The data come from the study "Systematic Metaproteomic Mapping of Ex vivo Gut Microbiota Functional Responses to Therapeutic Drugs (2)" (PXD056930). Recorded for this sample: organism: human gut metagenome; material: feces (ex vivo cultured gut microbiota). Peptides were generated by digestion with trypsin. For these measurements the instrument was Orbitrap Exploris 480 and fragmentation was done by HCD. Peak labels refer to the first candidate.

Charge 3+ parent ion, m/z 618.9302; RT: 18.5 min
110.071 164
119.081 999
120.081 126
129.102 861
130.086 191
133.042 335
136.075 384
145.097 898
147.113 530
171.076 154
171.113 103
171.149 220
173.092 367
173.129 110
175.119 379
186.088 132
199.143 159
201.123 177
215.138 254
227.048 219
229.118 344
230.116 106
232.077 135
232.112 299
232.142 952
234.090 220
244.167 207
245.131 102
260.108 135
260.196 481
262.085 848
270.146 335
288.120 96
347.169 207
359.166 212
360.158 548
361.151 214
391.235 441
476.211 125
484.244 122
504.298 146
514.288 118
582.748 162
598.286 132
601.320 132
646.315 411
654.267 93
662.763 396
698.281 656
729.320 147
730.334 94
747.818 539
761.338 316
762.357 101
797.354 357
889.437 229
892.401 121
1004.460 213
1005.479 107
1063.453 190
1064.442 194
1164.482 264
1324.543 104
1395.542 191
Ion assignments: 175.119 (y1) | 232.142 (y2) | 347.169 (y3) | 476.211 (y4) | 646.315 (y6) | 761.338 (y7) | 889.437 (y8) | 1004.460 (y9) | 1164.482 (y10) | 582.748 (y10^2) | 1324.543 (y11) | 662.763 (y11^2) | 1395.542 (y12) | 698.281 (y12^2) | 747.818 (y13^2) | 797.354 (y14^2) | 262.085 (b2) | 361.151 (b3) | 234.090 (a2) | 133.042 (Imm-C(cam))
Putative peptide: TC[+57.0215]VVAC[+57.0215]C[+57.0215]DKN[+0.9840]GLEDGR
Reliability: 99%
Precursor mass error: -1.0 ppm
Matched intensity: 39%
Observed mass: 1853.769 Da
Order taken from the database: T1-C2, G11-L12